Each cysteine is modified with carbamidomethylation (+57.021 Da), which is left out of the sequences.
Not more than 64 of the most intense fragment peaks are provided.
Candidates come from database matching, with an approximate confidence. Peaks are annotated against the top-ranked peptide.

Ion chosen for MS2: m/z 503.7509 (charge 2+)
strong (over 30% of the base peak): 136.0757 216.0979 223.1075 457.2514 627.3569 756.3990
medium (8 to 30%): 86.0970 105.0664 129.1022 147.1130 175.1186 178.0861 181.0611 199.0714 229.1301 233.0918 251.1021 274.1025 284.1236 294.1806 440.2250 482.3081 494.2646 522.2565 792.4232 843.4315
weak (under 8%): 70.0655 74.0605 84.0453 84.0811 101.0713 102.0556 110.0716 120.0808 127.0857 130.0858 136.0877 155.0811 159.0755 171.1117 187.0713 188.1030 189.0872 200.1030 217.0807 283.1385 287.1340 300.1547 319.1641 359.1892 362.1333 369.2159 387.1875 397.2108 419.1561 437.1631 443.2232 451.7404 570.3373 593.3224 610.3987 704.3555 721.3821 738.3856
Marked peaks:
m/z 175.1186: y1
m/z 457.2514: y4
m/z 229.1301: y4++
m/z 570.3373: y5
m/z 627.3569: y6
m/z 756.3990: y7
m/z 843.4315: y8
m/z 251.1021: b2
m/z 437.1631: b4
m/z 440.2250: y4-NH3
m/z 738.3856: y7-H2O
m/z 233.0918: b2-H2O
m/z 362.1333: b3-H2O
m/z 419.1561: b4-H2O
m/z 223.1075: a2
m/z 127.0857: internal PG-CO
m/z 155.0811: internal PG
m/z 159.0755: internal EG-CO
m/z 171.1117: internal GL
m/z 187.0713: internal EG
m/z 189.0872: internal SE-CO
m/z 199.0714: internal SE-H2O
m/z 217.0807: internal SE
m/z 274.1025: internal SEG
m/z 283.1385: internal PGQ
m/z 300.1547: internal EGL
m/z 387.1875: internal SEGL
m/z 397.2108: internal EGLP
m/z 70.0655: immonium P
m/z 84.0453: immonium E-H2O
m/z 86.0970: immonium L/I
m/z 101.0713: immonium Q
m/z 102.0556: immonium E
m/z 136.0757: immonium Y
Sequence: YSEGLPGQR - secure
Error: -0.7 ppm; Intensity explained: 68%; Bond coverage: 6 of 8; Protein: Serine hydroxymethyltransferase (PSYICH_LOCUS1901, A0A9P0CFD9); Location: 93-101; Taxon: Psylliodes chrysocephalus

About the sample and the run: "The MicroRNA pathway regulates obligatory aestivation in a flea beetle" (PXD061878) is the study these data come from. This sample is of Psylliodes chrysocephalus origin. Sample details: material: whole body, adult females (pool of 4). The digestion used trypsin. Spectra were acquired by HCD fragmentation; the instrument was Q Exactive.